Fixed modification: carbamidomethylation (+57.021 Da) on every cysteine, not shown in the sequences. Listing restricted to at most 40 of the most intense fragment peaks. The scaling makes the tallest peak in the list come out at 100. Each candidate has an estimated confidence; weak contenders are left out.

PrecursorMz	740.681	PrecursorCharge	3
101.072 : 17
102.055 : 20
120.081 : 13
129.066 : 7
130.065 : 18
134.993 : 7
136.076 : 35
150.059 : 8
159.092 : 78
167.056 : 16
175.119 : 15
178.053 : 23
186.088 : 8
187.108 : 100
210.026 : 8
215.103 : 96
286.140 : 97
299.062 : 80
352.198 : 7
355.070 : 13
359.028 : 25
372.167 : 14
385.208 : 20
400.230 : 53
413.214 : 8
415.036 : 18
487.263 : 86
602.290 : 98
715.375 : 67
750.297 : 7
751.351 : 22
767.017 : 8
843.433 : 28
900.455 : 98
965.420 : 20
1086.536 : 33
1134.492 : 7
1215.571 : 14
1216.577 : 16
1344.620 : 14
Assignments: {"y1": 175.119, "y3": 400.230, "y4": 487.263, "y5": 602.290, "y6": 715.375, "y7": 843.433, "y8": 900.455, "y9": 1086.536, "y10": 1215.571, "y11": 1344.620, "b2": 215.103, "b3": 286.140, "b4": 385.208, "b10": 1134.492, "y7-H2O++": 413.214, "a2": 187.108, "internal-GQ": 186.088, "internal-WGQ": 372.167, "immonium Q": 101.072, "immonium E": 102.055, "immonium F": 120.081, "immonium W": 159.092, "y10 iso1": 1216.577}
Plausible peptides:
1. DVAVDFTQEEWGQLDSPQR [99%]
PTMs: none
Theoretical neutral mass: 2219.0131 Da
Intensity explained: 76%
Backbone bonds with an ion: 13 of 18
Measured neutral mass: 2219.021 Da

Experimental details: Source organism: Homo sapiens. Recorded for this sample: strain: U2OS; material: cells; method: Q Exactive HF; fraction: F2. Digestion was done with trypsin. Which fragmentation method? HCD.